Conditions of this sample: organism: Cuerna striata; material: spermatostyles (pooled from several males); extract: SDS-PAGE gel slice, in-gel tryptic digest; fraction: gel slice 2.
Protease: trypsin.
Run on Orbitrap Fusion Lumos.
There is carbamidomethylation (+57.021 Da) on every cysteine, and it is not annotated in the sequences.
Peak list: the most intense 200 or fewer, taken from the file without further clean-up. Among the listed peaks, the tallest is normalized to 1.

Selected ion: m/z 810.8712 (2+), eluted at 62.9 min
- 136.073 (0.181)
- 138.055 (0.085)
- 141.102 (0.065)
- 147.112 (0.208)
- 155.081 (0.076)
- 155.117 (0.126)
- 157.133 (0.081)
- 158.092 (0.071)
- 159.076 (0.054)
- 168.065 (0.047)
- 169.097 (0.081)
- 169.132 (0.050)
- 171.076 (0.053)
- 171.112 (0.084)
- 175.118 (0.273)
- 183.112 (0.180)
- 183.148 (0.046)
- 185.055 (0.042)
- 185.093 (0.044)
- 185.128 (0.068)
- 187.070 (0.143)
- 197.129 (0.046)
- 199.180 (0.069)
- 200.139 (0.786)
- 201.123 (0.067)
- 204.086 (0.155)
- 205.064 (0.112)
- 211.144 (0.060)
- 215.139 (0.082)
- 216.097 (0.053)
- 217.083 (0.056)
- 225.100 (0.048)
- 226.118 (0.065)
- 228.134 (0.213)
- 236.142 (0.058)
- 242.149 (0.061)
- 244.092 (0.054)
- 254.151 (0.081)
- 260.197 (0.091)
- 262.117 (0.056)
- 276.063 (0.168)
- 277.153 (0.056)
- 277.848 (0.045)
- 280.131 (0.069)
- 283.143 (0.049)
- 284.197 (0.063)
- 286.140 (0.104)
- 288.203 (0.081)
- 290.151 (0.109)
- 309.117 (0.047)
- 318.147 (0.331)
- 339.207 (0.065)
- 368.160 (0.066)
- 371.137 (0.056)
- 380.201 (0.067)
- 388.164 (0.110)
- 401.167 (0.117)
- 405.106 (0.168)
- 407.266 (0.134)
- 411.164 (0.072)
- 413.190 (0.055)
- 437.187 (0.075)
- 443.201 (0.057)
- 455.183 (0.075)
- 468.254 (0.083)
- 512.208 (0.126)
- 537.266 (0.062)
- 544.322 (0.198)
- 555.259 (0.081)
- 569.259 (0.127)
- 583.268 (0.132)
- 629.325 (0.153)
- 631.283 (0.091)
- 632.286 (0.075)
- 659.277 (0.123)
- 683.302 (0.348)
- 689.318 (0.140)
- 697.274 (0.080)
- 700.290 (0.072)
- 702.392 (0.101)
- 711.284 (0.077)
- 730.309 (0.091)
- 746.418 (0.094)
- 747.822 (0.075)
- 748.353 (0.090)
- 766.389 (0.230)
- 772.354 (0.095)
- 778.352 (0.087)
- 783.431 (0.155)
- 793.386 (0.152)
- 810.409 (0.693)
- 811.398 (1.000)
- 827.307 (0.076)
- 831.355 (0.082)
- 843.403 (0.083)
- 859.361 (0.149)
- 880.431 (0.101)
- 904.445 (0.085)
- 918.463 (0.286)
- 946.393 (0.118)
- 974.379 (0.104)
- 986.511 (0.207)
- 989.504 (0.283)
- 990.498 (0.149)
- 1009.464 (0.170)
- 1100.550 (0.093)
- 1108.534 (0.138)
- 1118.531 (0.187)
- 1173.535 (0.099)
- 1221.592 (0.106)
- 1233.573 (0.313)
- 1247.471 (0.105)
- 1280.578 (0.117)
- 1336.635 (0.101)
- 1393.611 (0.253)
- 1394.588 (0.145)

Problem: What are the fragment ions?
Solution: 147.112 [y1] | 200.139 [a2] | 228.134 [b2] | 260.197 [y2] | 371.137 [b3-NH3] | 388.164 [b3] | 405.106 [int. CDE] | 407.266 [y3] | 411.164 [int. DSAH] | 443.201 [int. SAHF] | 544.322 [y4] | 702.392 [y6] | 918.463 [y8] | 989.504 [y9] | 1233.573 [y11] | 1393.611 [y12]

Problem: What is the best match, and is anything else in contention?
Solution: NLCDEATDSAHFIK
ID confidence: very strong
Could also be: none

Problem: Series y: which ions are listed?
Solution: y1, y2, y3, y4, y6, y8, y9, y11 and y12.